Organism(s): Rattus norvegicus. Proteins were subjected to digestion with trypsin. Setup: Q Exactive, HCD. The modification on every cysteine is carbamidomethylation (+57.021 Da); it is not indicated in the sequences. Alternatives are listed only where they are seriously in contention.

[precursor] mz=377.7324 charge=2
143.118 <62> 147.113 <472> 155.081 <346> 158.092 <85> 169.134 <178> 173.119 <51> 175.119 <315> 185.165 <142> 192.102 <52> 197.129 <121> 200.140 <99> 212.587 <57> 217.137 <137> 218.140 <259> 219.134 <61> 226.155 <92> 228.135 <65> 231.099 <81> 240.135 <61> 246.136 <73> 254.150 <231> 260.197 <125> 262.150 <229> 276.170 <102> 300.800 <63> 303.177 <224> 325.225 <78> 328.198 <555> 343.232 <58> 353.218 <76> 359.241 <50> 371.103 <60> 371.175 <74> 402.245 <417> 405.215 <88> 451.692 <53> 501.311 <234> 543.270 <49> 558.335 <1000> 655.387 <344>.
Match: VPGVVGAR
Estimated confidence: high, 99%
Molecular formula: C33H59N11O9; Explained intensity: 63%; Bonds covered: 6 of 7; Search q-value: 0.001; Protein match: Sulfite oxidase, mitochondrial (Suox, Q07116); Residues: 370-377; Measured neutral mass: 753.450 Da; Order not fixed by the main ion series: G6-A7
Annotated peaks: PG internal 155.081 | y(1)-NH3+ 158.092 | a(2)+ 169.134 | y(1)+ 175.119 | b(2)+ 197.129 | a(3)+ 226.155 | VGA internal 228.135 | b(3)+ 254.150 | y(3)+ 303.177 | a(4)+ 325.225 | y(7)++ 328.198 | b(4)+ 353.218 | y(4)+ 402.245 | y(5)+ 501.311 | y(6)+ 558.335 | y(7)+ 655.387